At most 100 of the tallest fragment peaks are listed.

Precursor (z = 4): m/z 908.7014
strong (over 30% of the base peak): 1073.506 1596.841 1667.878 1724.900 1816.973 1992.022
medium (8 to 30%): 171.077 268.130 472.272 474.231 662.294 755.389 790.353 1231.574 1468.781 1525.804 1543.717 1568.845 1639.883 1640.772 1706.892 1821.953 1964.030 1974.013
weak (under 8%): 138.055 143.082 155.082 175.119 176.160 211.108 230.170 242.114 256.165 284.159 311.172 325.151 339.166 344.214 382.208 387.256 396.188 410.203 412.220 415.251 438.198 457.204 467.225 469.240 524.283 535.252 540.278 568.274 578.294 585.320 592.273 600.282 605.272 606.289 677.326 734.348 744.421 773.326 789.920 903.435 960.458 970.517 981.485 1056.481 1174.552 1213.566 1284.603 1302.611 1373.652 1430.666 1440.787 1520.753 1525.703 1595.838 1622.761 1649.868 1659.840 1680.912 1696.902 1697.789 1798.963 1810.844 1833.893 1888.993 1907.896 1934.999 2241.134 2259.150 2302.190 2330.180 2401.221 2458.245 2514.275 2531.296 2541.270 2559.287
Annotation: y1 at 175.119, y4 at 474.231, y5 at 605.272, y6 at 662.294, y7 at 790.353, y8 at 903.435, y9 at 960.458, y10 at 1073.506, y11 at 1174.552, y12 at 1231.574, y13 at 1302.611, y14 at 1373.652, y15 at 1430.666, y16 at 1543.717, y17 at 1640.772, y18 at 1697.789, y19 at 1810.844, y20 at 1907.896, b2 at 344.214, b3 at 415.251, b4 at 472.272, b5 at 585.320, b7 at 755.389, b12 at 1468.781, b13 at 1525.804, b14 at 1596.841, b15 at 1667.878, b16 at 1724.900, b17 at 1821.953, b18 at 1934.999, b19 at 1992.022, b22 at 2259.150, b23 at 2330.180, b24 at 2401.221, b25 at 2458.245, b26 at 2559.287, y4-NH3 at 457.204, y7-NH3 at 773.326, y10-NH3 at 1056.481, y12-H2O at 1213.566, y13-H2O at 1284.603, y16-H2O at 1525.703, y17-H2O at 1622.761, b14-H2O++ at 789.920, b15-H2O at 1649.868, b16-H2O at 1706.892, b19-H2O at 1974.013, b22-H2O at 2241.134, b26-H2O at 2541.270, a3 at 387.256, a12 at 1440.787, a14 at 1568.845, a15 at 1639.883, a16 at 1696.902, a19 at 1964.030, a23 at 2302.190, a26 at 2531.296, internal AA at 143.082, internal GP at 155.082, internal GP(ox) at 171.077, internal PP(ox) at 211.108, internal AGP(ox) at 242.114, internal GPP(ox) at 268.130, internal P(ox)GL at 284.159, internal GPP(ox)G at 325.151, internal AGPP(ox) at 339.166, internal PP(ox)GAA at 410.203, internal P(ox)GLQ at 412.220, internal P(ox)GPP(ox)G at 438.198, internal PP(ox)GAAG at 467.225, internal P(ox)GLQG at 469.240, internal PP(ox)GPP(ox)G at 535.252, internal P(ox)GLQGM at 600.282, intact tag at 230.170
Best hit: (tmt)-GGAGP(ox)P(ox)GP(ox)EGGK(tmt)GAAGPP(ox)GPP(ox)GAAGTP(ox)GLQGMP(ox)GER (prob. 0.75)
Neutral mass: 3630.776 Da

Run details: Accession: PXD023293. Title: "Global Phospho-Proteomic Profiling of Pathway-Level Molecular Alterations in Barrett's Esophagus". Source species: Homo sapiens. The sample: material: esophageal biopsy; multiplexed: Barrett's esophagus, paired adjacent normal and non-Barrett's control biopsies. The digesting enzyme was trypsin. Recorded on Q Exactive HF-X. The software merged each recognised isotope cluster into one peak at charge 1.